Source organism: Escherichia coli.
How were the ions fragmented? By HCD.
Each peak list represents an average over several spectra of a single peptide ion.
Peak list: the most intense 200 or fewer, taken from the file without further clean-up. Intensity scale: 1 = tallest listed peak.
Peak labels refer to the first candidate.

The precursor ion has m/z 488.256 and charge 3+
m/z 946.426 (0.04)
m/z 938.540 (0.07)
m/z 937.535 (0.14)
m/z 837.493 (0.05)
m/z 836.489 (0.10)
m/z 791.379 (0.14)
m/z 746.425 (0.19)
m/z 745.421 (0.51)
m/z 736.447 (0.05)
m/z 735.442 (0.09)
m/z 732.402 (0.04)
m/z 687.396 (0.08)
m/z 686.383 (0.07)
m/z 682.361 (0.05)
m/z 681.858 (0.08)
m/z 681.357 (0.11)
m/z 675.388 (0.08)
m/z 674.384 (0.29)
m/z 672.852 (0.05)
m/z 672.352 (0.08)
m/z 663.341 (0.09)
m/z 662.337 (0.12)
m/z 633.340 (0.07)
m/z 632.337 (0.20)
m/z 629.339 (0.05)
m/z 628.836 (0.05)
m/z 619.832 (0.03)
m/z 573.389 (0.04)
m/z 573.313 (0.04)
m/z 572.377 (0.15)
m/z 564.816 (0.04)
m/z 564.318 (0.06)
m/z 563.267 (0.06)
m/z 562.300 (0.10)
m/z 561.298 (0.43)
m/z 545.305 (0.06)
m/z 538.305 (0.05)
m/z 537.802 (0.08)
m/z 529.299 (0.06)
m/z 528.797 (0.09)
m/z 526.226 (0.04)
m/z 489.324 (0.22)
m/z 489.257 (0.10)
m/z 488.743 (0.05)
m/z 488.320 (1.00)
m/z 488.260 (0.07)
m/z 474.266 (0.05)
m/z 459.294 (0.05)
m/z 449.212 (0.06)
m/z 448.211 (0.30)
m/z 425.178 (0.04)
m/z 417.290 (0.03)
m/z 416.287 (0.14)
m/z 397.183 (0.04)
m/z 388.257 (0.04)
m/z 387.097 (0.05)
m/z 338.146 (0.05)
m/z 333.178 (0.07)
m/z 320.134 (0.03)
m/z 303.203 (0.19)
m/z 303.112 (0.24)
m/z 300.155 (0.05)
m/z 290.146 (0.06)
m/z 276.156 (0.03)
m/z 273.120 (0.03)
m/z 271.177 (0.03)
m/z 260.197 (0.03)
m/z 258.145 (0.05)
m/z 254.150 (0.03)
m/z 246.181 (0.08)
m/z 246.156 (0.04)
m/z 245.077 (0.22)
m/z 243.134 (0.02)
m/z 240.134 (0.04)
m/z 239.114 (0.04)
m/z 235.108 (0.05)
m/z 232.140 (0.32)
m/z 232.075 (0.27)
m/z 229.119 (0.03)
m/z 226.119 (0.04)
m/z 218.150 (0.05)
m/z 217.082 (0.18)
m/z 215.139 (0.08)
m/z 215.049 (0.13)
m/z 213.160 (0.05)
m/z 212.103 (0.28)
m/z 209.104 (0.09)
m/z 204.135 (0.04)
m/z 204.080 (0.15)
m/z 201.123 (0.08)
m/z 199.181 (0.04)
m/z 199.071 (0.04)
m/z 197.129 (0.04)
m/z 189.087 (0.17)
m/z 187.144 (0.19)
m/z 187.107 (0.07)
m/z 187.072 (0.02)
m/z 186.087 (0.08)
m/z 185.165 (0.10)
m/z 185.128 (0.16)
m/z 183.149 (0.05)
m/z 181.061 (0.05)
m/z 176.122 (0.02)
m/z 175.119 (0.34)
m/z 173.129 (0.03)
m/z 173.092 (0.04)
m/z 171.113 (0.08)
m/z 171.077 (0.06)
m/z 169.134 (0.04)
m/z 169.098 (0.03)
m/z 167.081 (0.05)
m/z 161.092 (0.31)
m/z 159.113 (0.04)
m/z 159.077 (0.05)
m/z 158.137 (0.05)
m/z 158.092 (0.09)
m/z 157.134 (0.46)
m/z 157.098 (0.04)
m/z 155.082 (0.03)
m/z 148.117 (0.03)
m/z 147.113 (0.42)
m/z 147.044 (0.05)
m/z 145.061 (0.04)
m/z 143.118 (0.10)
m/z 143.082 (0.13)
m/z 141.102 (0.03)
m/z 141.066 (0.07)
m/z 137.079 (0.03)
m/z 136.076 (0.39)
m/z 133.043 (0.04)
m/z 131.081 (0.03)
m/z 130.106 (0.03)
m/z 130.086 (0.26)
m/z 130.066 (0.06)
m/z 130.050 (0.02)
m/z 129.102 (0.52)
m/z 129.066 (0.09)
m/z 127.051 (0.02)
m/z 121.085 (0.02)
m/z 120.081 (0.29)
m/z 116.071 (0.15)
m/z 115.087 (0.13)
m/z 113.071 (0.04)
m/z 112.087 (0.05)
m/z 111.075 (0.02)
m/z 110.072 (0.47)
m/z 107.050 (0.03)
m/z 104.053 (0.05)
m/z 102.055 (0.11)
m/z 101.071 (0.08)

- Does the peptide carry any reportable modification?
  No, none.

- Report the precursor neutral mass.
  M = (m/z − 1.00728) × 3 = 1461.746 Da.

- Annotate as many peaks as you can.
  [(147.113, "y1 +K"), (246.181, "y2 +V"), (303.203, "y3 +G"), (416.287, "y4 +I"), (572.377, "y6 +GV"), (735.442, "y7 +Y"), (836.489, "y8 +T"), (937.535, "y9 +T"), (537.802, "y10^2 +H"), (681.357, "y13^2 +SEA"), (189.087, "b2 +TS"), (526.226, "b5 +EAH"), (129.102, "y1-H2O"), (130.086, "y1-NH3"), (528.797, "y10-H2O^2"), (564.318, "y11-H2O^2"), (628.836, "y12-H2O^2"), (672.352, "y13-H2O^2"), (171.077, "b2-H2O"), (161.092, "a2"), (488.260, "precursor^3"), (320.134, "internal EAH-H2O"), (338.146, "internal EAH"), (425.178, "internal SEAH"), (102.055, "immonium E"), (110.072, "immonium H"), (136.076, "immonium Y"), (111.075, "immonium H iso1"), (137.079, "immonium Y iso1"), (148.117, "y1 iso1"), (417.290, "y4 iso1"), (529.299, "y10-H2O^2 iso1"), (538.305, "y10^2 iso1"), (564.816, "y11-H2O^2 iso1"), (573.389, "y6 iso1"), (629.339, "y12-H2O^2 iso1"), (672.852, "y13-H2O^2 iso1"), (681.858, "y13^2 iso1"), (682.361, "y13^2 iso2"), (736.447, "y7 iso1"), (837.493, "y8 iso1"), (938.540, "y9 iso1")]

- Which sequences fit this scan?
  TSEAHTTYGVIGVK
Certainty: 99%
Alternative assignments: none in contention

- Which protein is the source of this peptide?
  Small ribosomal subunit protein uS3 (rpsC, P0A7V3), residues 186 to 199.

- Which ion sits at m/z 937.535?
  m/z 937.535 is labelled y9, which refers to the last 9 residues (TTYGVIGVK), charge 1+.

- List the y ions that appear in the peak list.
  y1, y2, y3, y4, y6, y7, y8, y9, y10 and y13.

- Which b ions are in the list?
  b2 and b5.